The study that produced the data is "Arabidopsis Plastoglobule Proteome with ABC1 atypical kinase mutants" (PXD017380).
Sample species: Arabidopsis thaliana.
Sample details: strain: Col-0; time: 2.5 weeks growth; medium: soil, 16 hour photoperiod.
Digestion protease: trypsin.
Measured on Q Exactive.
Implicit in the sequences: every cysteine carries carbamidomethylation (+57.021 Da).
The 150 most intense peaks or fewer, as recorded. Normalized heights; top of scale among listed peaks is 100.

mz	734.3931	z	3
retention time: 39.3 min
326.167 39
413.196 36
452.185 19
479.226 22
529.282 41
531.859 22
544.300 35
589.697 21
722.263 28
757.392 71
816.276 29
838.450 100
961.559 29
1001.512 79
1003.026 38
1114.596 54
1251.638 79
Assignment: PVTDLPLDVHLMIVEPEQR (fairly confident, 90%)
Formula: C98H161N25O30S; Monoisotopic mass: 2200.1562 Da; Error: +0.6 ppm; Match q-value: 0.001; Source protein: Ribulose-5-phosphate-3-epimerase, chloroplastic (RPE, Q9SAU2); Protein positions: 112-130; Organism: Arabidopsis thaliana; Precursor neutral mass: 2200.157 Da; Order not fixed by the main ion series: P1-V2, T3-D4, P6-V9, M12-I13, V14-E15, P16-R19
Marked peaks: {"413.196": "b4", "529.282": "y4", "544.300": "b10²⁺", "757.392": "y6", "838.450": "y14²⁺", "1001.512": "y8", "1003.026": "y17²⁺", "1114.596": "y9", "1251.638": "y10"}